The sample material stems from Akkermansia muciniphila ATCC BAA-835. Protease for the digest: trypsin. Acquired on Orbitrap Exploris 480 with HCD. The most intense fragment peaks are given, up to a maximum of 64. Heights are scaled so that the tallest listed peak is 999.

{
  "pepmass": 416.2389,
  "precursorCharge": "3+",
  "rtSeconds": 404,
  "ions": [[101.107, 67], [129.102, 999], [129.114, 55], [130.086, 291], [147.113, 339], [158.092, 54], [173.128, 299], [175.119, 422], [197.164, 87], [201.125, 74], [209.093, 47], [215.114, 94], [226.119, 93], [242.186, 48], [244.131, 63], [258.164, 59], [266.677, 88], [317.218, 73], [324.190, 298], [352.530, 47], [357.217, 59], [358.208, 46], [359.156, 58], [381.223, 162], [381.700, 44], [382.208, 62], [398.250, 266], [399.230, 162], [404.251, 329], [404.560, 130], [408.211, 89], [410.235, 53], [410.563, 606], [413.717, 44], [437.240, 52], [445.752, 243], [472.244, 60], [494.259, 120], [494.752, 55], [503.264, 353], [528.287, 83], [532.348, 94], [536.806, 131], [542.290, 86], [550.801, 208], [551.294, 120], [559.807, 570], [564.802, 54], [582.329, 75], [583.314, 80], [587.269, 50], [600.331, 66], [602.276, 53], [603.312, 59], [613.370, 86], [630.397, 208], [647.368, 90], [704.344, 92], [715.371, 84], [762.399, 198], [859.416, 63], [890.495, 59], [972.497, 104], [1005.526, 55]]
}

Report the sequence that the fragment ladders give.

In neutral form, the 3+ precursor at m/z 416.2389 has a mass of 1245.695 Da.

We read the y series from the C-terminus, starting from water plus a proton (19.018):
y1 147.113: +128.095 = K
y3 317.218: +170.105 = maybe A + V, or G + L/I; order not shown
y4 404.251: +87.033 = S
y5 532.348: +128.097 = K
y6 647.368: +115.020 = D
y7 762.399: +115.031 = D
y8 890.495: +128.096 = K
y9 1005.526: +115.031 = D
Last y ion to MH+: 241.18 = maybe K + L/I; order not shown

b series, read from the N-terminus, beginning at a proton (1.007):
b2 242.186: +241.179 = maybe K + L/I; order not shown
b3 357.217: +115.031 = D
b5 600.331: +243.114 = maybe D + K, or G + W, or R + S; order not shown

From these steps alone: (241.179 Da)DKDDKS(170.105 Da)K.

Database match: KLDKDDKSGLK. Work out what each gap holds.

241.179 Da is KL, whose residues add up to 241.179.
170.105 Da is GL, whose residues add up to 170.106.
The peptide's calculated mass is 1245.693 Da.

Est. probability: 0.99
Assignments: 147.113 [y1], 317.218 [y3], 404.251 [y4], 532.348 [y5], 266.677 [y5++], 647.368 [y6], 324.190 [y6++], 762.399 [y7], 381.700 [y7++], 890.495 [y8], 445.752 [y8++], 1005.526 [y9], 503.264 [y9++], 559.807 [y10++], 242.186 [b2], 357.217 [b3], 600.331 [b5], 494.259 [b9++], 550.801 [b10++], 129.102 [y1-H2O], 130.086 [y1-NH3], 258.164 [y5-NH3++], 437.240 [y8-NH3++], 494.752 [y9-NH3++], 551.294 [y10-NH3++], 582.329 [b5-H2O], 583.314 [b5-NH3], 413.717 [b7-NH3++], 542.290 [b10-NH3++], 101.107 [a1], 410.235 [precursor-H2O+++], 410.563 [precursor-NH3+++], 244.131 [int(DK)], 359.156 [int(DKD)], 472.244 [int(LDKD)]